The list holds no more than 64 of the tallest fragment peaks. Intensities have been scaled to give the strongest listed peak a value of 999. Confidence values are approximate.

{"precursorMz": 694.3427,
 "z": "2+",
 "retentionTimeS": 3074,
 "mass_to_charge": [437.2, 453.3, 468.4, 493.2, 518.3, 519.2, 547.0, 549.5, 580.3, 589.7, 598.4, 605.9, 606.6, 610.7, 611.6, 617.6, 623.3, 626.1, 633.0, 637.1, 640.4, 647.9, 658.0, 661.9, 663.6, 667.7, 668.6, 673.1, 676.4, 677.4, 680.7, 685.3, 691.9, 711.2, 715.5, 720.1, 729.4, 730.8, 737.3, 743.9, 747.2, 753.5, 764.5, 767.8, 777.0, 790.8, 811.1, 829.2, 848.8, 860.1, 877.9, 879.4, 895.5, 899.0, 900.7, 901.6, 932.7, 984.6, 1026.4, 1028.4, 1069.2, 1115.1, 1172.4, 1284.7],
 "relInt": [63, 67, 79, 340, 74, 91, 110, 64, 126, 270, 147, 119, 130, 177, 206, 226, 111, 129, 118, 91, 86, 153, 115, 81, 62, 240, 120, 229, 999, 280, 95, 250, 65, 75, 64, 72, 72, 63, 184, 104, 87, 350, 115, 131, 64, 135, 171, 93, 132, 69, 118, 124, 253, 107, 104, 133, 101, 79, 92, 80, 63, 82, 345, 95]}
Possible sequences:
* TNGSQFFIC[+71.0371]TAK, probability 90%
Peak annotations: {"493.2": "y4", "549.5": "y9-H2O^2", "606.6": "y5", "685.3": "precursor-H2O^2", "753.5": "y6", "764.5": "b7-H2O", "895.5": "b8", "900.7": "y7", "1172.4": "y10"}

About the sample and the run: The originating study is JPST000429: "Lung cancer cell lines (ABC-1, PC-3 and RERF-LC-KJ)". The sample under study is from Homo sapiens. Conditions of this sample: strain: RERF-LC-KJ; material: cells; health: lung adenocarcinoma. Protease for the digest: trypsin. Instrument: LTQ Orbitrap (fragmentation by CID). Low-resolution MS/MS; allow 0.5 m/z on fragment masses.